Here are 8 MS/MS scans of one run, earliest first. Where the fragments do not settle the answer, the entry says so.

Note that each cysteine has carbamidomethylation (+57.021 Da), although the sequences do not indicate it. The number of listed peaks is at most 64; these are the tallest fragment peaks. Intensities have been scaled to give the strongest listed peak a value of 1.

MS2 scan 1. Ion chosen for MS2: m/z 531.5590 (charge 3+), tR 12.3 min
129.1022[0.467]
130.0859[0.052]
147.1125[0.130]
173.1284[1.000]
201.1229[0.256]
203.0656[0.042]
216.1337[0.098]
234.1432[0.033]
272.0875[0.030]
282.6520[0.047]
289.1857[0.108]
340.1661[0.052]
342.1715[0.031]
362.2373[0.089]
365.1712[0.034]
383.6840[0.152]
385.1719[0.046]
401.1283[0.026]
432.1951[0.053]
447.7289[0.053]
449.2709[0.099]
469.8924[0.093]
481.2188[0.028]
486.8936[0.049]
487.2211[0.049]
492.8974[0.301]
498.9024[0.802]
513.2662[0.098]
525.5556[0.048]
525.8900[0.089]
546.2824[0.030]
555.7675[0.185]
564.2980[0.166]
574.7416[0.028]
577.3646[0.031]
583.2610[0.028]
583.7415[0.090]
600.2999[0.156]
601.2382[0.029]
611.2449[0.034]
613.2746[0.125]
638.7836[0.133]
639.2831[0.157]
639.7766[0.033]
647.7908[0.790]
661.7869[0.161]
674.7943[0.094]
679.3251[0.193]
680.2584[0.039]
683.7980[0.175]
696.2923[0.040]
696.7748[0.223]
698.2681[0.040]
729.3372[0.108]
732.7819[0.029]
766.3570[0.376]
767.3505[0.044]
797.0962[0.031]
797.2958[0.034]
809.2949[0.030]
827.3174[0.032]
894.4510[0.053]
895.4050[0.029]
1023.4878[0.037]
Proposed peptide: KSLS(ph)DSESDDSKSK (90%) / KS(ph)LSDSESDDSKSK (5%)
Cleavages seen: 11 of 13
Measured neutral mass: 1591.655 Da
Order not fixed by the main ion series: L3-D5
Ions assigned (first sequence): 173.1284 [SL-28 internal], 498.9024 [precursor-98(3+)], 129.1022 [y1-18], 766.3570 [y7], 201.1229 [SL internal], 679.3251 [y6], 683.7980 [y13-98(2+)], 564.2980 [y5], 600.2999 [b6-98], 383.6840 [y7(2+)], 147.1125 [y1], 729.3372 [b7-98], 449.2709 [y4], 216.1337 [b2], 513.2662 [b5-98], 674.7943 [b13-98(2+)], 583.7415 [y11-98(2+)], 362.2373 [y3], 525.8900 [precursor-17(3+)], 130.0859 [y1-17], 340.1661 [y6(2+)], 525.5556 [precursor-18(3+)], 282.6520 [y5(2+)], 203.0656 [DS internal], 698.2681 [b6], 365.1712 [b7-98(2+)], 611.2449 [b5], 234.1432 [y2], 827.3174 [b7], 546.2824 [y5-18], 895.4050 [y8], 732.7819 [y13(2+)]

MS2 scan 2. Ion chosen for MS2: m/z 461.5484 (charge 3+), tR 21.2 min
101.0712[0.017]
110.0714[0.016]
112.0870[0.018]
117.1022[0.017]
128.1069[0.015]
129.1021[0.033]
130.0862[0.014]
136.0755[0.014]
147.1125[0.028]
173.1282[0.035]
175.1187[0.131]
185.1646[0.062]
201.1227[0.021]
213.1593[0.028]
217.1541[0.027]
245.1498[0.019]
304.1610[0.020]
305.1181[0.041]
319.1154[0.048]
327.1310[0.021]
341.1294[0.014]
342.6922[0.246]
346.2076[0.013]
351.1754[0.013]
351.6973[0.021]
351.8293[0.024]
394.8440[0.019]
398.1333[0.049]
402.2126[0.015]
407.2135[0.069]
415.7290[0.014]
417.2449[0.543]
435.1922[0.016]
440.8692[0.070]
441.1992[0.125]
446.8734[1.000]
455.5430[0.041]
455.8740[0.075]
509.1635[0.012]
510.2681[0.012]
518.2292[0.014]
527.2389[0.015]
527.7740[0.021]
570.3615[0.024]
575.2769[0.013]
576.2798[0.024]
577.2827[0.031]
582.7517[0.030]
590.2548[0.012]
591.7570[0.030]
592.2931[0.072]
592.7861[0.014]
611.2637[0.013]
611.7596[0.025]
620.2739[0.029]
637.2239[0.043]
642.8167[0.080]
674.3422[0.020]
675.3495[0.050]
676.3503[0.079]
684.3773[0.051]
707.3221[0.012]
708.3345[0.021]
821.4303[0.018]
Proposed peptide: VTEGQQERLER and a calcium ion in place of two protons (+37.947 Da), position not fixed by the fragments (90%)
Measured neutral mass: 1381.623 Da
Ions assigned: 417.2449 [y3], 342.6922 [y5-18(2+)], 175.1187 [y1], 455.8740 [precursor-17(3+)], 407.2135 [y6-17(2+)], 684.3773 [y5-18], 455.5430 [precursor-18(3+)], 173.1282 [a2], 582.7517 [y9-18(2+)], 591.7570 [y9(2+)], 351.6973 [y5(2+)], 201.1227 [b2], 304.1610 [y2], 394.8440 [y9(3+)], 112.0870 [Imm-R-17], 101.0712 [Imm-Q], 415.7290 [y6(2+)]

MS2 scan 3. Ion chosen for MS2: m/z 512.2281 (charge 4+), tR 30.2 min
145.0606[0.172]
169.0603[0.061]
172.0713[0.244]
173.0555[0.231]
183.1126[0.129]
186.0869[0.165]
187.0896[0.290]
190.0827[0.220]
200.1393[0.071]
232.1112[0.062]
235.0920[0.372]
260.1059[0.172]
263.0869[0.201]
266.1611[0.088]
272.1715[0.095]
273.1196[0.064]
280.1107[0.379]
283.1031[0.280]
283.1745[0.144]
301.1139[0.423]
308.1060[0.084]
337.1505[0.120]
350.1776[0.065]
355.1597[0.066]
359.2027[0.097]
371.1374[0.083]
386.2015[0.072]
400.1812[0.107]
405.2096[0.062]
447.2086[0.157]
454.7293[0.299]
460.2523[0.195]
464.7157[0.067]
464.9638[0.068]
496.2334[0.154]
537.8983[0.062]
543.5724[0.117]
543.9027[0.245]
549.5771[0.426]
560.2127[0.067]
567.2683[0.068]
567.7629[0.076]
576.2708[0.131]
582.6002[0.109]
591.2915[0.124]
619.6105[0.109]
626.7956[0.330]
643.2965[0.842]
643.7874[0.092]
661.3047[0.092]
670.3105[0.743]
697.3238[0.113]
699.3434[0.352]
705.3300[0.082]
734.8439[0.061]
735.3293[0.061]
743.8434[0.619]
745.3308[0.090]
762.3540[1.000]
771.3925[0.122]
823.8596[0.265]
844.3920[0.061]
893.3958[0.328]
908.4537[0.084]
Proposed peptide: N(deam)GQVCFSTQDHKPCNPR (85%) / NGQ(deam)VCFSTQDHKPCNPR (10%)
Cleavages seen: 11 of 16
Measured neutral mass: 2044.883 Da
Order not fixed by the main ion series: N1-G2, Q9-D10, P13-N15, P16-R17
Ions assigned (first sequence): 643.2965 [y5], 670.3105 [y11(2+)], 743.8434 [y12(2+)], 549.5771 [y13(3+)], 301.1139 [b3], 280.1107 [CF-28 internal], 626.7956 [y10(2+)], 454.7293 [y7(2+)], 283.1031 [b3-18], 823.8596 [y13(2+)], 173.0555 [b2], 260.1059 [VC internal], 145.0606 [a2], 186.0869 [GQ internal], 447.2086 [y11(3+)], 496.2334 [y12(3+)], 576.2708 [y9(2+)], 771.3925 [y6], 582.6002 [y14(3+)], 400.1812 [b4], 272.1715 [y2], 661.3047 [y11-18(2+)], 266.1611 [HK internal], 308.1060 [CF internal], 908.4537 [y7], 567.7629 [y9-17(2+)], 386.2015 [y6(2+)], 567.2683 [y9-18(2+)], 560.2127 [b5], 273.1196 [a3], 232.1112 [VC-28 internal], 735.3293 [y12-17(2+)], 734.8439 [y12-18(2+)]

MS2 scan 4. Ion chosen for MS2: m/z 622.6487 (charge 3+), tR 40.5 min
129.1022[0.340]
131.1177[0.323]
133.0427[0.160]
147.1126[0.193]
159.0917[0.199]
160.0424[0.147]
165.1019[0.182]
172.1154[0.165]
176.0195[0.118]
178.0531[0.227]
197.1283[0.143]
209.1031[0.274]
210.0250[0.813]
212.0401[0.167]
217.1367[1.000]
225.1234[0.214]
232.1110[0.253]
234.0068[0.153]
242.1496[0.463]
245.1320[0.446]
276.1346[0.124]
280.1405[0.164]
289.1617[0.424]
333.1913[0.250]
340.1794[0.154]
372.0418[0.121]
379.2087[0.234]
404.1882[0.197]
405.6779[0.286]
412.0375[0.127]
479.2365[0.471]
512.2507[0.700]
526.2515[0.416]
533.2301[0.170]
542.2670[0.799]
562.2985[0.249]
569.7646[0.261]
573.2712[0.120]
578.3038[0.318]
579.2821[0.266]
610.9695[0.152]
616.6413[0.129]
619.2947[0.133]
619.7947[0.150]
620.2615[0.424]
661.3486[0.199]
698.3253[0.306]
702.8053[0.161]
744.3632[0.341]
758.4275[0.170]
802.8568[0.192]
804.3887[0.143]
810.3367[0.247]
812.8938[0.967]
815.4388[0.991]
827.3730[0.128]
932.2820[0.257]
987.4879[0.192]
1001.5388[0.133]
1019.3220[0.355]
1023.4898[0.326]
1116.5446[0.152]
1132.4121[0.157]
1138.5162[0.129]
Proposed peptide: IQHGWKEGN(deam)GPVTQWK (98%)
Cleavages seen: 7 of 15
Measured neutral mass: 1864.924 Da
Order not fixed by the main ion series: I1-Q2, G4-E7, G8-N9, G10-V12, T13-Q14
Ions assigned: 815.4388 [y7], 812.8938 [y14(2+)], 542.2670 [y14(3+)], 242.1496 [b2], 526.2515 [b9(2+)], 744.3632 [y13(2+)], 129.1022 [y1-18], 333.1913 [y2], 562.2985 [y4], 379.2087 [b3], 225.1234 [b2-17], 159.0917 [Imm-W], 147.1126 [y1], 987.4879 [y9], 804.3887 [y14-17(2+)], 616.6413 [precursor-18(3+)]

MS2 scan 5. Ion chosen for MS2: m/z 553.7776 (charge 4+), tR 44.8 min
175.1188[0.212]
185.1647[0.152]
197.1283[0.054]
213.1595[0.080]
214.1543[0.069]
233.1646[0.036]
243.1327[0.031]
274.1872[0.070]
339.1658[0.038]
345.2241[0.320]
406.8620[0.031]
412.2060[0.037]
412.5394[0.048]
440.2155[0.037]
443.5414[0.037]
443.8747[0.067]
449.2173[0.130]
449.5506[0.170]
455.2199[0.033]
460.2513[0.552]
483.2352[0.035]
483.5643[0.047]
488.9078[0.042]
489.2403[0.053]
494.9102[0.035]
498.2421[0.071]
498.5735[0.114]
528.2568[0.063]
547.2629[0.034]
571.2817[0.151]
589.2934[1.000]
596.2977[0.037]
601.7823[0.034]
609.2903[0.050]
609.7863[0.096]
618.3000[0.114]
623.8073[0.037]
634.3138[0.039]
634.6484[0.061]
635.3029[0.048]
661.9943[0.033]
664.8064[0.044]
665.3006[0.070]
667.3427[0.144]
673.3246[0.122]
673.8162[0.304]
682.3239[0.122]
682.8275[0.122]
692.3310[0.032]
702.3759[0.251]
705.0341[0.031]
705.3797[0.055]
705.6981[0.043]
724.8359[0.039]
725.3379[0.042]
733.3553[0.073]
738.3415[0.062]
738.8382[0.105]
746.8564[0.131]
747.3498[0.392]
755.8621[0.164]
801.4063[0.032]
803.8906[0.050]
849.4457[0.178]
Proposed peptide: QLNAHKDHQYQFLEDAVR (90%)
Cleavages seen: 8 of 17
Measured neutral mass: 2211.081 Da
Peptide ends: one end was not made by the enzyme
Order not fixed by the main ion series: Q1-Y10
Ions assigned: 589.2934 [y5], 460.2513 [y4], 747.3498 [b12-17(2+)], 345.2241 [y3], 673.8162 [b11-17(2+)], 702.3759 [y6], 175.1188 [y1], 849.4457 [y7], 755.8621 [b12(2+)], 571.2817 [y5-18], 746.8564 [b12-18(2+)], 682.8275 [b11(2+) iso1], 682.3239 [b11(2+)], 673.3246 [b11-18(2+)], 618.3000 [b10(2+)], 609.7863 [b10-17(2+)], 274.1872 [y2], 214.1543 [a2], 528.2568 [b9-17(2+)], 609.2903 [b10-18(2+)], 803.8906 [b13-17(2+)], 412.5394 [b10(3+)], 339.1658 [b3-17], 547.2629 [b5-17], 455.2199 [b11(3+)], 243.1327 [LE internal]

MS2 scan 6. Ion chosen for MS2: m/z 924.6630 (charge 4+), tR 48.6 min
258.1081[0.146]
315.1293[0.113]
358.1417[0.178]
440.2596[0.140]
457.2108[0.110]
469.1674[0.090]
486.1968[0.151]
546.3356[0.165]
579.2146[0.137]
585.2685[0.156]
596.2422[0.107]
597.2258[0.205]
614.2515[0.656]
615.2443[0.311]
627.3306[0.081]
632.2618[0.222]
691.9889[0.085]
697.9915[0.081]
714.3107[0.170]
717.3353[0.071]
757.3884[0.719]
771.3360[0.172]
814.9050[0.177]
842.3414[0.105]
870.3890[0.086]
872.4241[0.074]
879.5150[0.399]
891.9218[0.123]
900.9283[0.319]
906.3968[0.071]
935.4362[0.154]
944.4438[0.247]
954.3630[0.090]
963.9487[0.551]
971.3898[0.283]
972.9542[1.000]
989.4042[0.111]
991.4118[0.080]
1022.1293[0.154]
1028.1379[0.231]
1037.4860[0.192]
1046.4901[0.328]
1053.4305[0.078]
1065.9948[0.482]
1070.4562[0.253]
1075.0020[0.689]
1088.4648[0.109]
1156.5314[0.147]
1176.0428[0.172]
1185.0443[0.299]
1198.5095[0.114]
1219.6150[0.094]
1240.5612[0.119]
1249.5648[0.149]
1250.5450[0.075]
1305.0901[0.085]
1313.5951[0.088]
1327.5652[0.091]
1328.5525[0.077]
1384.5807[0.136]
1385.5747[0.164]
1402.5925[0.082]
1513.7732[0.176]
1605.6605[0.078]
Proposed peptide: not identified
Measured neutral mass: 3694.623 Da

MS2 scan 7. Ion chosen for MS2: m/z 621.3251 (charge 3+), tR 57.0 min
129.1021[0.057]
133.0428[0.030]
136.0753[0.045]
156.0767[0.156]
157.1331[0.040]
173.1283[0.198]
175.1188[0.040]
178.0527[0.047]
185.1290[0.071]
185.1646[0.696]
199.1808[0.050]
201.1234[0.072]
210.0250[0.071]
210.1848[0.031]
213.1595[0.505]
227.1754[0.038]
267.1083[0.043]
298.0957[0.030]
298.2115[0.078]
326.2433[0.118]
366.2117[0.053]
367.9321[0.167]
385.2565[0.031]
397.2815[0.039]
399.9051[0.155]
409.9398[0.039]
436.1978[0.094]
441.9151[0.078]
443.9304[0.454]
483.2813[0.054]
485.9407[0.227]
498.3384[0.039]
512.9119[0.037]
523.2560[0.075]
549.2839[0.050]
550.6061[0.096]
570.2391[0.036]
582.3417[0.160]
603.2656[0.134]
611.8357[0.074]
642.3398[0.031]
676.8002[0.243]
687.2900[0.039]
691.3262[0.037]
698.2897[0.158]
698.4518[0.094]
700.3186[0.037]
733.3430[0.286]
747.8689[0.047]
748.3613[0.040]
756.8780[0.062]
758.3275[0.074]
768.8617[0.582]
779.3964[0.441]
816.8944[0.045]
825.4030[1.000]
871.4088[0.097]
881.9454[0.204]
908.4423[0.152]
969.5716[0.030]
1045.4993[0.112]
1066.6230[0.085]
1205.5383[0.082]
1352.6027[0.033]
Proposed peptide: VLLALFCHEPCRPLH (99%)
Cleavages seen: 11 of 14
Measured neutral mass: 1860.953 Da
Peptide ends: one end was not made by the enzyme
Order not fixed by the main ion series: P10-R12, P13-L14
Ions assigned: 825.4030 [y13(2+)], 185.1646 [a2], 768.8617 [y12(2+)], 213.1595 [b2], 779.3964 [y6], 733.3430 [y11(2+)], 676.8002 [y10(2+)], 881.9454 [y14(2+)], 156.0767 [y1], 908.4423 [y7], 603.2656 [y9(2+)], 326.2433 [b3], 1045.4993 [y8], 550.6061 [y13(3+)], 1205.5383 [y9], 298.2115 [LLA internal], 523.2560 [y8(2+)], 185.1290 [LA internal], 366.2117 [y3], 199.1808 [LL-28 internal], 816.8944 [y13-17(2+)], 267.1083 [HE internal], 157.1331 [LA-28 internal], 397.2815 [b4], 227.1754 [LL internal], 512.9119 [y12(3+)], 1352.6027 [y10], 298.0957 [CH internal], 133.0428 [Imm-C(cam)]

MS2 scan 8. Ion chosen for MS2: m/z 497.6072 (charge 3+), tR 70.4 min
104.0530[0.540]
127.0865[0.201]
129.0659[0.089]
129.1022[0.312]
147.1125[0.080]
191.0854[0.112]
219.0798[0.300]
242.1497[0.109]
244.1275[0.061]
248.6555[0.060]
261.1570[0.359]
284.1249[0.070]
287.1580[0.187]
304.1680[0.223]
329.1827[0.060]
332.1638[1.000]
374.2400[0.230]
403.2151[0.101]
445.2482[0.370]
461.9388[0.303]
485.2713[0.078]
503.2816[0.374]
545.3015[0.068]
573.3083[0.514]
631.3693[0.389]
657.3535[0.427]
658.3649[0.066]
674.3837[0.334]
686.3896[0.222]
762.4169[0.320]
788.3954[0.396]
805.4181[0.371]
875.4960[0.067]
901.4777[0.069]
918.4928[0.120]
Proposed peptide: M(ox)AILQIMK(carb)ELNK (90%)
Cleavages seen: 10 of 11
Measured neutral mass: 1489.800 Da
Order not fixed by the main ion series: M1-A2
Ions assigned: 332.1638 [b3], 104.0530 [Imm-M], 573.3083 [b5], 657.3535 [y5-17], 788.3954 [y6-17], 503.2816 [y4], 805.4181 [y6], 445.2482 [b4], 261.1570 [y2], 674.3837 [y5], 129.1022 [y1-18], 219.0798 [b2], 374.2400 [y3], 304.1680 [a3], 686.3896 [b6], 191.0854 [a2], 242.1497 [LQ internal], 403.2151 [y6(2+)], 147.1125 [y1], 485.2713 [y4-18], 901.4777 [y7-17], 244.1275 [y2-17], 329.1827 [y5-17(2+)]

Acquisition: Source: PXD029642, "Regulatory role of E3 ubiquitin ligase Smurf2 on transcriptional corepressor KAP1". Sample from Homo sapiens. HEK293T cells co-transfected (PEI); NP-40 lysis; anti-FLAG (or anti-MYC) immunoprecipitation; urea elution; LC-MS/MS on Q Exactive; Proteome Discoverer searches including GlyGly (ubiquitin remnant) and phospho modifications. Conditions of this sample: strain: HEK293T; material: cells; genotype: FLAG-KAP1 overexpression. Digested with trypsin. Instrument: Q Exactive (fragmentation by HCD).